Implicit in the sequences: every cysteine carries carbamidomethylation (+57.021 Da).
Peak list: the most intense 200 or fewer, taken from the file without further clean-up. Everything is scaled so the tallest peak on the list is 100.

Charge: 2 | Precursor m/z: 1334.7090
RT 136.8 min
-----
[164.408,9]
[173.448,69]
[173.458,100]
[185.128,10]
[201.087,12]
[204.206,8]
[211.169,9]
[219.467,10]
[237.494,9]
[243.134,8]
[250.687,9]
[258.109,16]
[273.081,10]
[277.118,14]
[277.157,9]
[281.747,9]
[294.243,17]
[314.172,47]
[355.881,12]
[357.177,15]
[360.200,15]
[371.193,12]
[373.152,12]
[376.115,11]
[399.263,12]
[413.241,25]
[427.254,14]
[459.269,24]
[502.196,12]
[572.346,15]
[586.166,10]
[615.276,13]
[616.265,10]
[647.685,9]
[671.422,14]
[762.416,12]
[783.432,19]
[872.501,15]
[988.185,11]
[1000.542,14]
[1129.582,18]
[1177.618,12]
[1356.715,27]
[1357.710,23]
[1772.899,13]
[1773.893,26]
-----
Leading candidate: IAEIVQEISETVNLEEAEVIVAGGR
Confidence: secure
Could also be: none in contention
Modified residues: none | Monoisotopic mass: 2667.3967 Da | Bonds covered: 12 of 24 | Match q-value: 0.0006 | From protein: Electron transfer flavoprotein subunit alpha/FixB family protein (PSR69_08535, A0AAX3M9P0) | Position in protein: 187-211 | Order not shown by the fragments: I1-A2, V5-E7, S9-V12, N13-L14, E16-E18, A22-R25
Fragment ions: 360.20 y4, 459.27 y5, 572.35 y6, 671.42 y7, 1000.54 y10, 1129.58 y11, 1356.72 y13, 1772.90 y17, 185.13 b2, 314.17 b3, 427.25 b4, 783.43 b7, 399.26 a4, 357.18 int VQE, 371.19 int QEI, 413.24 int AEIV, 1357.71 y13 M+1, 1773.89 y17 M+1

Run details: This one is from Fusobacterium nucleatum subsp. nucleatum ATCC 23726. Sample conditions: strain: ATCC 23726; material: cells; genome: NZ_CP028109.1. Proteolysis: trypsin. How were the spectra acquired? On Orbitrap Fusion, using HCD.